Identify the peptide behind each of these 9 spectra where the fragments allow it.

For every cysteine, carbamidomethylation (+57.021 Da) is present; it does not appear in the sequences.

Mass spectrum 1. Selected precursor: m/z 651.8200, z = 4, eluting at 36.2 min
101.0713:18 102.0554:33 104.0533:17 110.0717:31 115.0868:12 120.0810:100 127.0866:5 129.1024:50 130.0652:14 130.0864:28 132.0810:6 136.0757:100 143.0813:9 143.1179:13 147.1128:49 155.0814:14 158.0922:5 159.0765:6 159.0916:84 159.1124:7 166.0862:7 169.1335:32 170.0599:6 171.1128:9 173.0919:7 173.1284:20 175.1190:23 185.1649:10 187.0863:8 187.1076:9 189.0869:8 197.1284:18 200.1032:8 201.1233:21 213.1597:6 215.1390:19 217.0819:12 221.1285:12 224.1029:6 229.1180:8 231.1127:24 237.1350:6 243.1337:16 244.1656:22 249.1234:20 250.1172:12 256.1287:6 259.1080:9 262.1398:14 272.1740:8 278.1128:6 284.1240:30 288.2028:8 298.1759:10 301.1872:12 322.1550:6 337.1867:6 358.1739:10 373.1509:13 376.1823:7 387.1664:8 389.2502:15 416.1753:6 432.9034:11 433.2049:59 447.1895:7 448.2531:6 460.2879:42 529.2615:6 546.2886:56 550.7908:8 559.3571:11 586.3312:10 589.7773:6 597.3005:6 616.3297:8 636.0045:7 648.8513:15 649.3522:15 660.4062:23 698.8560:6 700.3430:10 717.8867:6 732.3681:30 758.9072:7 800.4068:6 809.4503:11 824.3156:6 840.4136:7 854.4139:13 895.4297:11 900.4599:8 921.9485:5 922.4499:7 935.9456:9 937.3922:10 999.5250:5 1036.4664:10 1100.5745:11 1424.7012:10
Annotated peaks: 147.11: y1+, 301.19: y3+, 448.25: y4+, 700.34: y6+, 900.46: y8+, 999.53: y9+, 1100.57: y10+, 550.79: y10++, 648.85: y12++, 432.90: y12+++, 129.10: y1-H2O+, 130.09: y1-NH3+, 187.11: y2-NH3+, 101.07: imm Q, 102.06: imm E, 104.05: imm M, 110.07: imm H, 120.08: imm F, 649.35: y12++ isotope
Potential peptides:
  (ac)-MVLEAHDAQGDVPVTVTVHDFPGK | fairly confident
Molecular formula: C115H178N30O37S
Protein's organism: Homo sapiens

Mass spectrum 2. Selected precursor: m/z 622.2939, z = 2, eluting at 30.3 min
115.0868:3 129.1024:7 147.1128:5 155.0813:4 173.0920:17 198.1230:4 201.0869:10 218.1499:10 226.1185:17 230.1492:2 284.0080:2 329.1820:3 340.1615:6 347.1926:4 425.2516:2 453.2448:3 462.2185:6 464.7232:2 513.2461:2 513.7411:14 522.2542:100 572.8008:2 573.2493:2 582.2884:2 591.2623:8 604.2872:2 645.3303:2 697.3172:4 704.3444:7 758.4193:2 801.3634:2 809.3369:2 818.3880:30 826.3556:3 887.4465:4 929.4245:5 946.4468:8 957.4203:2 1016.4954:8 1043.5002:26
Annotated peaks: 147.11: y1+, 218.15: y2+, 347.19: y3+, 462.22: y4+, 591.26: y5+, 704.34: y6+, 818.39: y7+, 946.45: y8+, 1043.50: y9+, 522.25: y9++, 201.09: b2+, 129.10: y1-H2O+, 329.18: y3-H2O+, 573.25: y5-H2O+, 801.36: y7-NH3+, 929.42: y8-NH3+, 464.72: y8-H2O++, 513.25: y9-H2O++, 513.74: y9-NH3++, 173.09: a2+, 198.12: int. PQ-CO, 226.12: int. PQ, 340.16: int. PQN, 453.24: int. PQNI, 582.29: int. PQNIE, 697.32: int. PQNIED
Potential peptides:
  AEPQNIEDEAK | confident
Molecular formula: C51H82N14O22
Protein's organism: Homo sapiens

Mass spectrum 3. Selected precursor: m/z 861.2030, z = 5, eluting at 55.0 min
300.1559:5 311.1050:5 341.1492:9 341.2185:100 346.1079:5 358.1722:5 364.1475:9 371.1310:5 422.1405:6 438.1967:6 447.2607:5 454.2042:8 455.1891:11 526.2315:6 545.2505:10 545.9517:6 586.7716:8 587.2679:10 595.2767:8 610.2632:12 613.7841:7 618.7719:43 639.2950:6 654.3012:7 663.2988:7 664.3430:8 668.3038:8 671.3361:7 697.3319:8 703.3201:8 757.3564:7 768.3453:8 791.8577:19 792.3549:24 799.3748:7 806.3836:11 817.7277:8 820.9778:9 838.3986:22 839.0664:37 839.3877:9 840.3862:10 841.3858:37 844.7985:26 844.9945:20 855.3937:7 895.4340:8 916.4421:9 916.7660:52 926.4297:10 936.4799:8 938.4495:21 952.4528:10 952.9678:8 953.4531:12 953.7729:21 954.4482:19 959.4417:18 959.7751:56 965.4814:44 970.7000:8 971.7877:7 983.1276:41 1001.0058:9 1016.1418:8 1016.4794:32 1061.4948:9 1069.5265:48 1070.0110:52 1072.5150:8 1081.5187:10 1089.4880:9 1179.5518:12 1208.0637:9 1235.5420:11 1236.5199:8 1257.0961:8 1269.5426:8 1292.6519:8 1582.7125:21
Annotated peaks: 341.22: y3+, 1179.55: y11+, 1292.65: y12+, 952.45: y19++, 1069.53: y21++, 1257.10: y24++, 838.40: y24+++, 916.44: y26+++, 959.44: y27+++, 983.13: y28+++, 1016.14: y29+++, 895.43: b16++, 300.16: int. VAE, 959.78: y27+++ isotope
Potential peptides:
  SSSTKVKDEYMVAEYAVEM(ox)PHSSVGGSHLEDASGEIHPPK | tentative
  SSSTKVKDEYM(ox)VAEYAVEMPHSSVGGSHLEDASGEIHPPK | doubtful
These differ only in where the modification sits.
Protein's organism: Homo sapiens

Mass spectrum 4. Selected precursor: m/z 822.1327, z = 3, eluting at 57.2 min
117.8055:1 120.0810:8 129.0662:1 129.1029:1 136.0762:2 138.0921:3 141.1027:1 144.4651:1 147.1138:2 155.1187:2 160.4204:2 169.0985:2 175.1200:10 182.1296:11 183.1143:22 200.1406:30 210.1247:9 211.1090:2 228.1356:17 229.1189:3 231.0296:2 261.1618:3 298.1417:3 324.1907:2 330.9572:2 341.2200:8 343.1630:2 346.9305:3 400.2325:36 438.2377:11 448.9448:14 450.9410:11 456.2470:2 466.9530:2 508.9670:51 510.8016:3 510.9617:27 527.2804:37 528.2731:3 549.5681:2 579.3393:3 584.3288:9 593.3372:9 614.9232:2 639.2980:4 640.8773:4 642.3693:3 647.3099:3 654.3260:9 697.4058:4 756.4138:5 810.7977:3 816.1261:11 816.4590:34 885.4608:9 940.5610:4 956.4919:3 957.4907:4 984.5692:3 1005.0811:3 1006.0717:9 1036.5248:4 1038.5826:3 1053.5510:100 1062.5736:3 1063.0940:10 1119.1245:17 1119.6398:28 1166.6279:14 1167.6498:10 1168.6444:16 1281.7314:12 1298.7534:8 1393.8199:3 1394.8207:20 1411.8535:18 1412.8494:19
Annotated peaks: 175.12: y1+, 400.23: y3+, 642.37: y5+, 756.41: y6+, 885.46: y7+, 956.49: y8+, 1053.55: y9+, 527.28: y9++, 1166.63: y10+, 1119.12: y20++, 593.34: b11++, 1298.75: b12+, 1411.85: b13+, 1036.52: y9-NH3+, 510.80: b10-H2O++, 1168.64: b11-NH3+, 1281.73: b12-NH3+, 640.88: b12-H2O++, 1393.82: b13-H2O+, 1394.82: b13-NH3+, 816.13: precursor-H2O+++, 816.46: precursor-NH3+++, 141.10: int. PA-CO, 169.10: int. PA, 261.16: int. FL, 298.14: int. PAE, 654.33: int. PAENNK, 120.08: imm F, 957.49: y8+ isotope, 1412.85: b13+ isotope
Potential peptides:
  ARVGTVLGQRFLLPAENNKPQR | fairly confident
Molecular formula: C108H182N36O30
Protein's organism: Homo sapiens

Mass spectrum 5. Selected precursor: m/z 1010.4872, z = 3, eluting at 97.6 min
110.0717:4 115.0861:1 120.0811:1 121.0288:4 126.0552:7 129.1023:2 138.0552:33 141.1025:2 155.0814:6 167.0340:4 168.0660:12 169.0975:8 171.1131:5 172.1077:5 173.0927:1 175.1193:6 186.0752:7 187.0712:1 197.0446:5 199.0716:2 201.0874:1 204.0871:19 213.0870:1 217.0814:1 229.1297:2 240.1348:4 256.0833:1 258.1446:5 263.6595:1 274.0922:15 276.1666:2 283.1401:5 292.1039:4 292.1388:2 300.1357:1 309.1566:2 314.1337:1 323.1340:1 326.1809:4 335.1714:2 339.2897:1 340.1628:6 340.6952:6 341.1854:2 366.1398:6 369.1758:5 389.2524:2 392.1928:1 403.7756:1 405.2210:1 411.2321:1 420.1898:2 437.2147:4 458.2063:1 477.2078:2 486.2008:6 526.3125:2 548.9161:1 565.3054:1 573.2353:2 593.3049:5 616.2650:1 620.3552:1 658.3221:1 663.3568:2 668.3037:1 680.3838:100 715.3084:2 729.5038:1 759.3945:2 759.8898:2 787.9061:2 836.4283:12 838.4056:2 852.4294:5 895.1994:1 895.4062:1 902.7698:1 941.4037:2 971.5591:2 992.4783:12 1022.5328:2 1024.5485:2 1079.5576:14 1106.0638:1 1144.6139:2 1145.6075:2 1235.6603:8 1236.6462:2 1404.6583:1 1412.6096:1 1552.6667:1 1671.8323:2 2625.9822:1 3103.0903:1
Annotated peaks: 175.12: y1+, 276.17: y2+, 389.25: y3+, 526.31: y4+, 263.66: y4++, 680.38: y6+, 340.70: y6++, 852.43: y8+, 1022.53: y10+, 1079.56: y11+, 1235.66: y13+, 759.39: y16++, 787.91: y17++, 836.43: y18++, 171.11: b2+, 258.14: b3+, 663.36: y6-NH3+, 240.13: b3-H2O+, 369.18: b4-H2O+, 668.30: b7-H2O+, 941.40: b10-H2O+, 141.10: int. PA-CO, 155.08: int. PG, 169.10: int. PA, 173.09: int. AE-CO, 187.07: int. GE, 199.07: int. SE-H2O, 201.09: int. AE, 213.09: int. DP, 217.08: int. SE, 283.14: int. PGQ, 292.14: int. PGH, 300.14: int. PAM, 309.16: int. PGPG, 314.13: int. SEP, 340.16: int. GPGQ, 405.22: int. PGHL, 437.21: int. PGPGQ, 486.20: int. PAMGE, 573.24: int. PAMGES, 110.07: imm H, 759.89: y16++ isotope
Potential peptides:
  LGSEPAMGESAAGAEPGPGQGVGGLGDPGHLTR | fairly confident
Molecular formula: C126H201N39O46S
Protein's organism: Homo sapiens

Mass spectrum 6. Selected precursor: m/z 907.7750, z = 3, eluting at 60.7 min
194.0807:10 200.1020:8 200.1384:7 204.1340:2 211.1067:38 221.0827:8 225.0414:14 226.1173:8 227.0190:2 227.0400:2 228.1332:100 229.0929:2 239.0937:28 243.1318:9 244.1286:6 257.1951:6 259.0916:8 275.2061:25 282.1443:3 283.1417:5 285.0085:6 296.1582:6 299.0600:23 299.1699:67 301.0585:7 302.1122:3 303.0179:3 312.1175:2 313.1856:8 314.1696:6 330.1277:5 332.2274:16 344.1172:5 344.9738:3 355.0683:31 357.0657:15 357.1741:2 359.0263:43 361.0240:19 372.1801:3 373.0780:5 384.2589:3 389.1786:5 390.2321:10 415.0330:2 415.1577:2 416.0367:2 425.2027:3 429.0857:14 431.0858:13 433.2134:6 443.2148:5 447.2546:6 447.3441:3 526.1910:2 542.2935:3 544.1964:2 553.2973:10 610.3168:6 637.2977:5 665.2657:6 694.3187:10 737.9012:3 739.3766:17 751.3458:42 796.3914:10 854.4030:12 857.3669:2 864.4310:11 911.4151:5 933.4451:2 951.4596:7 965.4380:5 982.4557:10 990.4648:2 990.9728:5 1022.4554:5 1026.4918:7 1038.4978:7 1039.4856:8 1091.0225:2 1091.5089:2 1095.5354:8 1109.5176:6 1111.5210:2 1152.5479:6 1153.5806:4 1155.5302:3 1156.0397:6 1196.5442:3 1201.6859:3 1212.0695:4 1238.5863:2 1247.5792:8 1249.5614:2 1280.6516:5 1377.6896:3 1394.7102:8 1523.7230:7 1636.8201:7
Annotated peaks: 204.13: y2+, 332.23: y3+, 447.25: y4+, 610.32: y5+, 796.39: y6+, 911.42: y7+, 1039.49: y8+, 1152.55: y9+, 1280.65: y10+, 1394.71: y11+, 1523.72: y12+, 1636.82: y13+, 933.45: y15++, 990.97: y16++, 1026.49: y17++, 1091.02: y18++, 1155.53: y19++, 1212.07: y20++, 1247.58: y21++, 228.13: b2+, 299.17: b3+, 1022.46: y8-NH3+, 1377.69: y11-NH3+, 982.46: y16-NH3++, 1238.59: y21-H2O++, 211.11: b2-NH3+, 282.14: b3-NH3+, 200.14: a2+, 296.16: int. ALE-H2O, 312.12: int. EEA-H2O, 313.19: int. QAL, 314.17: int. ALE, 330.13: int. EEA, 357.17: int. LEN, 443.21: int. ALEE, 1156.04: y19++ isotope
Potential peptides:
  VQALEEAN(deam)NDLENKIQDWYDKKG | tentative
  VQALEEANNDLENKIQDWYDKKG isolated at M+1 | doubtful
  VQALEEANN(deam)DLENKIQDWYDKKG | doubtful
Protein's organism: Homo sapiens

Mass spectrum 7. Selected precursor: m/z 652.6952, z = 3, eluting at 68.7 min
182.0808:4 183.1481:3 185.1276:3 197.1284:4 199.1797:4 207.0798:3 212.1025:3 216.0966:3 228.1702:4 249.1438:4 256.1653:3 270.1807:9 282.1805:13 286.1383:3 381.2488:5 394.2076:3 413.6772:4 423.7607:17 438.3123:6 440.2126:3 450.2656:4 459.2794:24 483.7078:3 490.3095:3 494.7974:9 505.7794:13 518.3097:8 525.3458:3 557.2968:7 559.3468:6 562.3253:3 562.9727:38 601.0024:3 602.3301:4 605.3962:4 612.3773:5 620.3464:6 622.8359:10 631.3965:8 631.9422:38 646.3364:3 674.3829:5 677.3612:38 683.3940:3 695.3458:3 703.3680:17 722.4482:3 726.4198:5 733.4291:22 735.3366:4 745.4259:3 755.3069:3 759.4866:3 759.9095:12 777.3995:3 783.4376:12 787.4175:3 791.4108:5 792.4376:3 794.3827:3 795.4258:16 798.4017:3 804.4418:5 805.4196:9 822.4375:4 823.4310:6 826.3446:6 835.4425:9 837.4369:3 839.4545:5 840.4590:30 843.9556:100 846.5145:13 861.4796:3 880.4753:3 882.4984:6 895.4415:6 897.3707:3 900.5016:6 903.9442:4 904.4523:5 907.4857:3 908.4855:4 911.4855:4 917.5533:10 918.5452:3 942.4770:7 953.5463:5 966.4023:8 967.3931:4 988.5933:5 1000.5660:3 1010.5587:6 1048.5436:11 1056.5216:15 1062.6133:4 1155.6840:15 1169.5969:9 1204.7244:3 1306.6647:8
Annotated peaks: 677.36: y5+, 805.42: y6+, 942.48: y7+, 1056.52: y8+, 1169.60: y9+, 1306.66: y10+, 703.37: y11++, 759.91: y12++, 795.43: y13++, 843.96: y14++, 562.97: y14+++, 900.50: y15++, 270.18: b2+, 394.21: y6-H2O++, 835.44: y14-NH3++, 282.18: int. LPA, 381.25: int. PAIV, 518.31: int. PAIVH
Potential peptides:
  (carb)-LLPAIVHINHQPYLER | confident
Molecular formula: C90H142N26O23
Protein's organism: Homo sapiens

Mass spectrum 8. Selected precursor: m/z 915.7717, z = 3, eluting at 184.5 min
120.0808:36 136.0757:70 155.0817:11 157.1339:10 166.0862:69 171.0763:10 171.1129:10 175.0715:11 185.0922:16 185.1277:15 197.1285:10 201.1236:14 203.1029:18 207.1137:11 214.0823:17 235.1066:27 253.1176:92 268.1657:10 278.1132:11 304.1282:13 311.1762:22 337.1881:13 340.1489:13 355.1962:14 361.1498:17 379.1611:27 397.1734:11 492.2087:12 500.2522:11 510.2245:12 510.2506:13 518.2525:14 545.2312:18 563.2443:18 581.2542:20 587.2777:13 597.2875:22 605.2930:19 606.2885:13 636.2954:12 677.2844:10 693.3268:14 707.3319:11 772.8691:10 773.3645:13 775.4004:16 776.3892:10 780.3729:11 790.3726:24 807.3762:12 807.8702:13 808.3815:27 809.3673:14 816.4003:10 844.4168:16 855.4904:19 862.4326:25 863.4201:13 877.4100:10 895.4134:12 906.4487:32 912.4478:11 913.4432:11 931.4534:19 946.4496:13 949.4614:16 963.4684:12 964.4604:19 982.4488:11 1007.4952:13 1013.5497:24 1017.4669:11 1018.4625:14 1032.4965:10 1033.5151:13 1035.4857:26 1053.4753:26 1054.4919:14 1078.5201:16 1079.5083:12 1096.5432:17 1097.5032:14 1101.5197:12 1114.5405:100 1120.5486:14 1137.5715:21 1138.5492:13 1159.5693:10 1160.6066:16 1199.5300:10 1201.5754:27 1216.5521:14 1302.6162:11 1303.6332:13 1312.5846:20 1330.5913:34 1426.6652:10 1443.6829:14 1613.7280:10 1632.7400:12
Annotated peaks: 166.09: y1+, 253.12: y2+, 340.15: y3+, 397.17: y4+, 510.25: y5+, 597.29: y6+, 1114.54: y11+, 1201.58: y12+, 1302.62: y13+, 203.10: b2+, 510.22: b5+, 581.25: b6+, 808.38: b9+, 895.41: b10+, 982.45: b11+, 1053.48: b12+, 1216.55: b13+, 1330.59: b15+, 1443.68: b16+, 235.11: y2-H2O+, 379.16: y4-H2O+, 1096.54: y11-H2O+, 185.09: b2-H2O+, 492.21: b5-H2O+, 563.24: b6-H2O+, 677.28: b8-H2O+, 790.37: b9-H2O+, 877.41: b10-H2O+, 1035.49: b12-H2O+, 1312.58: b15-H2O+, 1613.73: b18-H2O+, 155.08: int. PG, 171.11: int. GL, 175.07: int. SS, 201.12: int. LS, 268.17: int. PGL, 278.11: int. YGG, 355.20: int. SPGL, 605.29: int. PGLSYS, 120.08: imm F, 136.08: imm Y
Potential peptides:
  TTSGYAGGLSSAYGGLTSPGLSYSLGSSF | confident
Molecular formula: C121H181N29O44
Protein's organism: Homo sapiens

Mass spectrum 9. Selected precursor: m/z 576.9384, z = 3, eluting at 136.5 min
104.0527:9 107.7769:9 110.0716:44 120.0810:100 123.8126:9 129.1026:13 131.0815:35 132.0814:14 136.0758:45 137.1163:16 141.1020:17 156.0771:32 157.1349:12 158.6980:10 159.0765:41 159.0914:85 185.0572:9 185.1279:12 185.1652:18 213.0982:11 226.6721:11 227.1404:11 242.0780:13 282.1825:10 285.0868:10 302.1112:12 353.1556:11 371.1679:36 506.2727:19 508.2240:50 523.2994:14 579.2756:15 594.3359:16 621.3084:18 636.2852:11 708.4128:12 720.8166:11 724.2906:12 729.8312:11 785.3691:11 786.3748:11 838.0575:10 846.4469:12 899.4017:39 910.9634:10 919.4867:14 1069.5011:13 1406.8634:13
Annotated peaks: 156.08: y1+, 213.10: y2+, 371.17: y4+, 508.22: y5+, 621.31: y6+, 899.40: y8+, 1069.50: y10+, 636.29: y12++, 159.08: b2+, 353.16: y4-H2O+, 131.08: a2+, 157.13: int. AL-CO, 185.13: int. AL, 302.11: int. WD, 110.07: imm H, 136.08: imm Y, 159.09: imm W
Potential peptides:
  SALWDSGLDYLHGTGH | confident
Molecular formula: C77H109N21O25
Protein's organism: Homo sapiens

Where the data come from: This sample is of Homo sapiens origin. Fragmentation | HCD.